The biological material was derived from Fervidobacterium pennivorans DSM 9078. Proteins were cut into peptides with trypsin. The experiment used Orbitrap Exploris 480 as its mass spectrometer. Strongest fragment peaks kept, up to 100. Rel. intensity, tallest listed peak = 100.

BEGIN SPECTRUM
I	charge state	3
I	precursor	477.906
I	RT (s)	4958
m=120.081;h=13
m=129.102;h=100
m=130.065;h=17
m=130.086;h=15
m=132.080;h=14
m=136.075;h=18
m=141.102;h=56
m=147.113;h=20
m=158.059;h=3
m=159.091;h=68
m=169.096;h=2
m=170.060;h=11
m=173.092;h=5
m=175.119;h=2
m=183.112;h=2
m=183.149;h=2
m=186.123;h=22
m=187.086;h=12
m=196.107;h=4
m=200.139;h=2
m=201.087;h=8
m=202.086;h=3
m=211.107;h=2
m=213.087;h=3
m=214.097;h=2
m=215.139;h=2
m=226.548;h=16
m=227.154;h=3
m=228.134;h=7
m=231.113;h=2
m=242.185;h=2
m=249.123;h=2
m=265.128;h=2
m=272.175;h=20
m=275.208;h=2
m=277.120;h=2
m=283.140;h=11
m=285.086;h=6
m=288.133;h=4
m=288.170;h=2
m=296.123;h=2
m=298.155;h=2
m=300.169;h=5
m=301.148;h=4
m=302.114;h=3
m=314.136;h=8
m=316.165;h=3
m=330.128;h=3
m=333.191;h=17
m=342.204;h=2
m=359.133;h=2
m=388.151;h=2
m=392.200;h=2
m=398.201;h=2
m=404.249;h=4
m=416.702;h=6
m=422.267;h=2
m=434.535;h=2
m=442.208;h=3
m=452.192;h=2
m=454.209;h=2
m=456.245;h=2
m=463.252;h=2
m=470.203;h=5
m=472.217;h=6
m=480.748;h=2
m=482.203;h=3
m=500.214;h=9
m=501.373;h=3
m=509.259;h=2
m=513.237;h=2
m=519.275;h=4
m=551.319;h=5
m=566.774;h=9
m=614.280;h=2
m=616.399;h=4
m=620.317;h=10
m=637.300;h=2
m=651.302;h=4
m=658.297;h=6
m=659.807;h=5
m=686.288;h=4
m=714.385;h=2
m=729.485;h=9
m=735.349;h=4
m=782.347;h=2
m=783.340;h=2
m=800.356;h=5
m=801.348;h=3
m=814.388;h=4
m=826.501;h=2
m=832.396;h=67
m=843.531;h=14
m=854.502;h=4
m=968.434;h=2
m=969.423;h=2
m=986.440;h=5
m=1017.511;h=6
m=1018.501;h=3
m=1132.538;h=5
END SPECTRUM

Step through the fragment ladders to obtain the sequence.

Taking the precursor at m/z 477.906 with its charge of 3+, we get a neutral mass of 1430.696 Da.

y ladder as read from the C-terminus, with water plus a proton (19.018) as the base:
y1 147.113: +128.095 = K
y2 333.191: +186.078 = W
y3 519.275: +186.084 = W
y4 620.317: +101.042 = T
y5 735.349: +115.032 = D
y6 832.396: +97.047 = P
y8 1017.511: +185.115 = a mass that would fit G + K
y9 1132.538: +115.027 = D
The last y ion falls 299.17 short of MH+, which corresponds to a mass that would fit L/I + W

b series, reading in from the N-terminus, initial value a proton (1.007):
b2 300.169: +299.162 = a mass that would fit L/I + W
b4 472.217: +172.048 = a mass that would fit D + G

Joining the ladders at b 472.217 and y 1017.511: 57.02 = G
Joining the ladders at b 472.217 and y 832.396: 128.10 = K

So far the sequence reads <299.162>DGKPDTWWK, with masses in place of the unread parts.

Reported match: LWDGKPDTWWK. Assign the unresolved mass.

299.162 = LW (calculated 299.163)
Peptide mass: 1430.698 Da (calculated).

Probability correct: 99%
Interpreted peaks:
- 147.11: y1
- 333.19: y2
- 519.28: y3
- 620.32: y4
- 735.35: y5
- 832.40: y6
- 416.70: y6 2+
- 480.75: y7 2+
- 1017.51: y8
- 509.26: y8 2+
- 1132.54: y9
- 566.77: y9 2+
- 659.81: y10 2+
- 300.17: b2
- 472.22: b4
- 129.10: y1-H2O
- 130.09: y1-NH3
- 316.17: y2-NH3
- 814.39: y6-H2O
- 651.30: y10-NH3 2+
- 454.21: b4-H2O
- 272.18: a2
- 296.12: internal-PDT-H2O
- 301.15: internal-DGK
- 314.14: internal-PDT
- 359.13: internal-WDG
- 398.20: internal-DGKP
- 500.21: internal-PDTW
- 686.29: internal-PDTWW
- 159.09: imm(W)